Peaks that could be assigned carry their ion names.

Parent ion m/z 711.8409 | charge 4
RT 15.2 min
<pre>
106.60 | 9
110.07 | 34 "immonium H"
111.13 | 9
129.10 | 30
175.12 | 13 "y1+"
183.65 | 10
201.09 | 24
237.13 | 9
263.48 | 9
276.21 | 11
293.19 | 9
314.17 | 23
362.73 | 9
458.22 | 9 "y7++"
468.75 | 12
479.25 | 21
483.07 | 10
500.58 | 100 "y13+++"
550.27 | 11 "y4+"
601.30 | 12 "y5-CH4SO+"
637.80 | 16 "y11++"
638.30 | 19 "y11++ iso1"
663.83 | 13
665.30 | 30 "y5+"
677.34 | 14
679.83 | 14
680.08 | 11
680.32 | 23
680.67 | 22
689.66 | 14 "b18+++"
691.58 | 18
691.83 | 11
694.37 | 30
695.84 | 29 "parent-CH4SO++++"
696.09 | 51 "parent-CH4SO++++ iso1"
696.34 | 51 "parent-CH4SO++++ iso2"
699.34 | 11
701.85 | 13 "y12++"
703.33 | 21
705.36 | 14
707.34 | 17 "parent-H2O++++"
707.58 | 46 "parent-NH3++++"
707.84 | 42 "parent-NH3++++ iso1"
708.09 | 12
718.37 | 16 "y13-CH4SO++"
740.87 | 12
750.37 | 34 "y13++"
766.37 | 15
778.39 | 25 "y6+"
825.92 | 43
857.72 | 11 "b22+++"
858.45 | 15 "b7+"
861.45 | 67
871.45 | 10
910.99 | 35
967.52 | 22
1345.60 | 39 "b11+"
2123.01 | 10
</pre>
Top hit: EFRPLSQEQDDPKNTSGHLDEM[Oxidation]VR
ID confidence: 90%
Chemical formula: C118H186N36O44S
Error: +7.0 ppm
Bonds covered: 10 of 23
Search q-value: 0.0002
Taxon: Acididesulfobacillus acetoxydans
Observed mass: 2843.334 Da
Residues whose order the peaks leave open: E1-Q7, E8-D11, N14-G17, E21-M22

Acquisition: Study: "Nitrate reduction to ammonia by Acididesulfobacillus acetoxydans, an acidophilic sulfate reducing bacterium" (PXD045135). The sample under study is from Acididesulfobacillus acetoxydans. Conditions of this sample: strain: DSM 29876; material: cells; medium: anoxic basal medium with glycerol and yeast extract; time: mid-exponential phase; treatment: nitrate as electron acceptor (20 mM nitrate). Protein cleavage by trypsin. Fragmentation: HCD; instrument: Orbitrap Exploris 480.